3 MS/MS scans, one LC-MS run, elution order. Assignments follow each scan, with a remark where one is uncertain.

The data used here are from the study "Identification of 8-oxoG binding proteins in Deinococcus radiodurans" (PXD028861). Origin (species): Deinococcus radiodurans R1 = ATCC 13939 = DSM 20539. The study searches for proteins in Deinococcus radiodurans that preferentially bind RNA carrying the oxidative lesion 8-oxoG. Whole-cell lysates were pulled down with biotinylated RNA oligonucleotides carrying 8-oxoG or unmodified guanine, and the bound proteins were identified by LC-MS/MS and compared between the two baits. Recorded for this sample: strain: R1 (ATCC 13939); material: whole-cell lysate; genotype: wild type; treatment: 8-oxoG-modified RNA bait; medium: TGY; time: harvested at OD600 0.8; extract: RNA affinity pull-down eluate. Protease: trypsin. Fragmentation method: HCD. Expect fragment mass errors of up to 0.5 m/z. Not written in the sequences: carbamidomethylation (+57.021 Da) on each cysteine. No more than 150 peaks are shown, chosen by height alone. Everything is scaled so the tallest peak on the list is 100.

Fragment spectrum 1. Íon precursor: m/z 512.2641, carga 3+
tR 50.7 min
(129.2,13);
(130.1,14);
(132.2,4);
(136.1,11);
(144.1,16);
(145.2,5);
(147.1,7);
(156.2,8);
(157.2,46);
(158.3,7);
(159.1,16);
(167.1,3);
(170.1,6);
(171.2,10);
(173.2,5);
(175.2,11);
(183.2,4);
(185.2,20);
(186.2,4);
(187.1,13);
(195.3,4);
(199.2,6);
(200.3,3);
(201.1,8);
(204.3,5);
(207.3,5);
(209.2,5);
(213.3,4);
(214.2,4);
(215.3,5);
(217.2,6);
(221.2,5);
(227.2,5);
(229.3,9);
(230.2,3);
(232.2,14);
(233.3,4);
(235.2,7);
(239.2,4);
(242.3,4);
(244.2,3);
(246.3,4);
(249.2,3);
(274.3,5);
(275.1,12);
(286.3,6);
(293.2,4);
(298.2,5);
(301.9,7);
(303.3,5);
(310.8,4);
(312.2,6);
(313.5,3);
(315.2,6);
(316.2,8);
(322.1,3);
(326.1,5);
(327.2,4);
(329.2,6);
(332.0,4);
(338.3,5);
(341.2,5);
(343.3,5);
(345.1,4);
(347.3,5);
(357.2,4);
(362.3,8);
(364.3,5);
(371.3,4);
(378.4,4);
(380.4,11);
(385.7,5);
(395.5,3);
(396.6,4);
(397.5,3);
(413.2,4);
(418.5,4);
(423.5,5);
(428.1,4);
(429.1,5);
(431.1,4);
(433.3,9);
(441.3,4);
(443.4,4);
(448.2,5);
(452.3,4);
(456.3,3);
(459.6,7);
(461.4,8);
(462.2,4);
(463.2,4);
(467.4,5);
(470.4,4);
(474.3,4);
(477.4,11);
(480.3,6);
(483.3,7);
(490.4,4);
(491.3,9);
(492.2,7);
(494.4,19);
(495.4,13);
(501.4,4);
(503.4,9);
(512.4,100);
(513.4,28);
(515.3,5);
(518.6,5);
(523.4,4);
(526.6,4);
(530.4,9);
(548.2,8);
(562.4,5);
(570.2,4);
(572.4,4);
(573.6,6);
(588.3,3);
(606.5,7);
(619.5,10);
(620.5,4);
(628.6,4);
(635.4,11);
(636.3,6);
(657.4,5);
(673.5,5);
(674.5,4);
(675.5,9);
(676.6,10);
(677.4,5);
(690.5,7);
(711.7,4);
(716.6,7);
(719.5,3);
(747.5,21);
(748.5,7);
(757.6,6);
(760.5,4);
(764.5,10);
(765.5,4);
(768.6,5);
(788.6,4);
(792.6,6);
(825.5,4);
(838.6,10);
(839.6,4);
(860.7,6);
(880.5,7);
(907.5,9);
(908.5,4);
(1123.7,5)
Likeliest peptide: AHGPQPSLGAWASGAK
Confidence in the match: near certain, 99%
Elemental formula: C68H103N21O20
Precursor mass error: +1.1 ppm
Protein: Probable replication restart protein PriA (priA, P0DXX8)
Protein's organism: Deinococcus radiodurans
Residues the ladder does not order: A1-H2, G3-Q5, G14-A15
Assignments: 147.1: y1; 159.1: imm W; 209.2: b2; 275.1: y3; 362.3: y4; 423.5: b9^2; 431.1: y9^2; 433.3: y5; 491.3: b5; 588.3: b6; 619.5: y6; 620.5: y6 iso1; 675.5: b7; 690.5: y7; 747.5: y8; 748.5: y8 iso1; 788.6: b8; 860.7: y9

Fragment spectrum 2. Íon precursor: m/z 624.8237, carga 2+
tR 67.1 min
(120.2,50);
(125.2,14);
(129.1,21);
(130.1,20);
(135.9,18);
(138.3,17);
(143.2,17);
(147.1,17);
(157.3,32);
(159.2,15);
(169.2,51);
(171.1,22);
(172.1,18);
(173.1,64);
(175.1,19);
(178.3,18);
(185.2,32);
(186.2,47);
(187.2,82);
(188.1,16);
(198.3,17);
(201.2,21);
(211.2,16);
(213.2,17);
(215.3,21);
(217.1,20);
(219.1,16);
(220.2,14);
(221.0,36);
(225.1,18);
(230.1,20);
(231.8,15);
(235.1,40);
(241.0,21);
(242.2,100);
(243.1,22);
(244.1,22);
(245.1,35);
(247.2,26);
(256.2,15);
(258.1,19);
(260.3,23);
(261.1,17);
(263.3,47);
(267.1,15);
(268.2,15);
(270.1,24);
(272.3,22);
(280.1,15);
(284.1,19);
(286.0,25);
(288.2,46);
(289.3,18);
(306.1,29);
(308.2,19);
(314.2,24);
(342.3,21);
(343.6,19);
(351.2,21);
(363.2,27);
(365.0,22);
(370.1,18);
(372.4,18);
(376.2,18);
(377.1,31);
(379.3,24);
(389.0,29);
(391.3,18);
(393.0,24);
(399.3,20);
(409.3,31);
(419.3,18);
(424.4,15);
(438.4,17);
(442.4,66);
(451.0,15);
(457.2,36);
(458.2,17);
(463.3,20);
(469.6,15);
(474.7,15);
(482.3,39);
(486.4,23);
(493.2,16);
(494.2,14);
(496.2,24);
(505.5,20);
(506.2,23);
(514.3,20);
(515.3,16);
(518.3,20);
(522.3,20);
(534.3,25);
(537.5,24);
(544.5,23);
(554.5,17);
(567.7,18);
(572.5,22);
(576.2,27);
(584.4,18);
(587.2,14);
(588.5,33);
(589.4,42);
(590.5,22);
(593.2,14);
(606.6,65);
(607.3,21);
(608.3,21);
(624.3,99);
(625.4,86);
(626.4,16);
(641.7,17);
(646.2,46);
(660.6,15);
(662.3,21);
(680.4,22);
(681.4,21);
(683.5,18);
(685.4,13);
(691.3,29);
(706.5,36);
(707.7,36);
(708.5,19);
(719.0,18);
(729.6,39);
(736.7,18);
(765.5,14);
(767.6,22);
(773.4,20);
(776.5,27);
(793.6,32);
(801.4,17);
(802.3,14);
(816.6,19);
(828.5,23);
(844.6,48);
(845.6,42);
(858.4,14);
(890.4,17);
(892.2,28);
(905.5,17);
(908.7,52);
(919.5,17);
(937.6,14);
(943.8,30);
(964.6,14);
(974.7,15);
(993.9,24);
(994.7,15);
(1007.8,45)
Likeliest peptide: AGLVDGM[+15.9949]PGFIR
Confidence in the match: very likely, 90%
Elemental formula: C55H89N15O16S
Precursor mass error: -0.3 ppm
Protein: ABM domain-containing protein (DR_0446, Q9RX69)
Protein's organism: Deinococcus radiodurans
Residues the ladder does not order: A1-G2, G6-M7, P8-F10
Assignments: 120.2: imm F; 129.1: b2; 175.1: y1; 242.2: b3; 288.2: y2; 589.4: y5; 793.6: y7; 908.7: y8

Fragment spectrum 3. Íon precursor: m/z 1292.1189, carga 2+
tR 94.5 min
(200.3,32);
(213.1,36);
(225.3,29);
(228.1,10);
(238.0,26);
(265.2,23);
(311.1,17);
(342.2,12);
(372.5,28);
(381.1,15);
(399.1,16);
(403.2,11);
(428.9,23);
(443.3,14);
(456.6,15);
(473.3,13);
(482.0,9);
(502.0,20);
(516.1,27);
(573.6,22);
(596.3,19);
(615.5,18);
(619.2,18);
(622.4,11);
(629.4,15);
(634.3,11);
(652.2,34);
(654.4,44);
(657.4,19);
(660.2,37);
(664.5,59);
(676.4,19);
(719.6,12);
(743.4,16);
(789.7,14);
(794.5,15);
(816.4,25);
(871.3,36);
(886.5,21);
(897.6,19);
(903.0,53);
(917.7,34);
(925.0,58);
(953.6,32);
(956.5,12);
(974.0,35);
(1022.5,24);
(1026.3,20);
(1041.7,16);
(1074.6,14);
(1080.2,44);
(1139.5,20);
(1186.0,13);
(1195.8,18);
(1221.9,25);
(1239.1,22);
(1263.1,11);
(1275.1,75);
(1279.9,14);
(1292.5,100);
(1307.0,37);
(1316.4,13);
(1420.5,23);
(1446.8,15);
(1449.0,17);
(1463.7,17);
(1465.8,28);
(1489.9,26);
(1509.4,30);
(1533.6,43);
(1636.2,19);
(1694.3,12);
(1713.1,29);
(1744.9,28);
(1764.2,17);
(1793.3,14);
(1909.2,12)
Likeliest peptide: no reliable match